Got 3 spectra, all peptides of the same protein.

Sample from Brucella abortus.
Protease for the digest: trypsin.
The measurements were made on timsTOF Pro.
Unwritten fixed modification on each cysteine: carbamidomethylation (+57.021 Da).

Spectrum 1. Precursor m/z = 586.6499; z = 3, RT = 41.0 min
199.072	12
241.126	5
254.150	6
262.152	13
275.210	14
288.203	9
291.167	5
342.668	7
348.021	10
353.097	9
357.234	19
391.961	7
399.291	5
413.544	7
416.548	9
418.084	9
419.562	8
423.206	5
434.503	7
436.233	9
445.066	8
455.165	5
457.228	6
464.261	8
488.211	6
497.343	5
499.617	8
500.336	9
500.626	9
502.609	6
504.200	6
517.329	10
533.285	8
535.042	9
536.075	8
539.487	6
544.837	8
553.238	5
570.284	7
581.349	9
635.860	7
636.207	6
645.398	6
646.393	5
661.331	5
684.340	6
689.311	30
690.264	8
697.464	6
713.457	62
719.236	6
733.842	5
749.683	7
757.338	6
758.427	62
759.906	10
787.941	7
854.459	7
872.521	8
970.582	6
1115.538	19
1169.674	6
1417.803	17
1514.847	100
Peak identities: 275.210 y2; 517.329 y4; 713.457 y6; 357.234 y6++; 1169.674 y10; 635.860 y11++; 1417.803 y12; 1514.847 y13; 488.211 b4; 684.340 b6-H2O; 457.228 int LDDL; 689.311 int PFTLDD
ID: NEPFTLDDLPVIEKK, 0.99

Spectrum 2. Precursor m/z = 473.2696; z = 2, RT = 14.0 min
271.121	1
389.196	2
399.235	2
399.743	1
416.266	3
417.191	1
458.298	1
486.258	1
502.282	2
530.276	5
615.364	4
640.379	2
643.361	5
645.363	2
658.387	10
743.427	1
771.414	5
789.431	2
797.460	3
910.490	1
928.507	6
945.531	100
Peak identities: 416.266 y3; 658.387 y5; 417.191 b3; 530.276 b4; 643.361 b5; 771.414 b6; 399.235 y3-NH3; 640.379 y5-H2O; 797.460 y6-NH3; 271.121 b2-NH3; 389.196 a3; 502.282 a4; 615.364 a5; 743.427 a6; 945.531 precursor
ID: MREIIQR, 0.99

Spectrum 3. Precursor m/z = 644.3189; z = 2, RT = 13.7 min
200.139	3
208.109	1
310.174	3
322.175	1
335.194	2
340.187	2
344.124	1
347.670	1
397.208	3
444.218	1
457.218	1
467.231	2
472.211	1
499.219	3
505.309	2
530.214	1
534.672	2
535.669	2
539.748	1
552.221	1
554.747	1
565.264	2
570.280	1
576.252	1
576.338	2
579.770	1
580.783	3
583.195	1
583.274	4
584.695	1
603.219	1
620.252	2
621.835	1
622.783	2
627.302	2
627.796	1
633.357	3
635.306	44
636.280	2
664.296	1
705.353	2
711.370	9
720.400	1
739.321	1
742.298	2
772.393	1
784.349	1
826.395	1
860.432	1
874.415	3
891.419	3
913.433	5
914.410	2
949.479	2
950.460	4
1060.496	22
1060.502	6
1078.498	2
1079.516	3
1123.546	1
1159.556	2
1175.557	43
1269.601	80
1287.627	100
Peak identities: 310.174 y2; 397.208 y3; 583.274 y5; 711.370 y6; 826.395 y7; 913.433 y8; 457.218 y8++; 1060.496 y9; 1159.556 y10; 705.353 b6; 891.419 b8; 565.264 y5-H2O; 347.670 y6-NH3++; 444.218 b4-H2O; 200.139 a2; 635.306 precursor-H2O++; 1287.627 precursor
ID: QVFSDKGESYK, 0.99
Likely interfering peptide: LPENDSGAAVSTK, 2+, precursor 644.82. Ions: 335.194 y3; 340.187 b3; 576.338 y6; 633.357 y7; 784.349 b8; 1078.498 y11; 1175.557 y12

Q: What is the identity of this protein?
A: Threonine--tRNA ligase (thrS, Q57D65).

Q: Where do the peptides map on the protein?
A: NEPFTLDDLPVIEKK (112-126), MREIIQR (127-133), QVFSDKGESYK (149-159).

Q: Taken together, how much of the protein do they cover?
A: Residue count: 33 covered of 658 total (5%).